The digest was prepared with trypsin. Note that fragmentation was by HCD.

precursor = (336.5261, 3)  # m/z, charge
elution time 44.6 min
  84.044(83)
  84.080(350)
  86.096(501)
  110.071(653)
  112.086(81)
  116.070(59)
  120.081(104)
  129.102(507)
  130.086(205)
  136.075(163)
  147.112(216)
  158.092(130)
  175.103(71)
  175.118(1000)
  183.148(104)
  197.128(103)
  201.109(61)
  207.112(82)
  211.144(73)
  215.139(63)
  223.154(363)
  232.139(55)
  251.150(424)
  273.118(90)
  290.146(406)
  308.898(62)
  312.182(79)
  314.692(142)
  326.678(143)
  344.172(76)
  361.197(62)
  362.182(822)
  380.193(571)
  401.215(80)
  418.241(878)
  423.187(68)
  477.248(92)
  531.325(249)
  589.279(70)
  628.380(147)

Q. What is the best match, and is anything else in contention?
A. HIEPLKDR, probability 99%

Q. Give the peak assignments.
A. {"imm E-H2O": 84.04, "imm K-NH3": 84.08, "imm L/I": 86.10, "imm H": 110.07, "imm R-NH3": 112.09, "y1-NH3": 158.09, "y1": 175.12, "PL-CO internal": 183.15, "y3-NH3++": 201.11, "PL internal": 211.14, "a2": 223.15, "b2": 251.15, "y2-NH3": 273.12, "y2": 290.15, "y5++": 314.69, "b3-H2O": 362.18, "b3": 380.19, "y3-NH3": 401.22, "y3": 418.24, "b4": 477.25, "y4": 531.33, "y5": 628.38}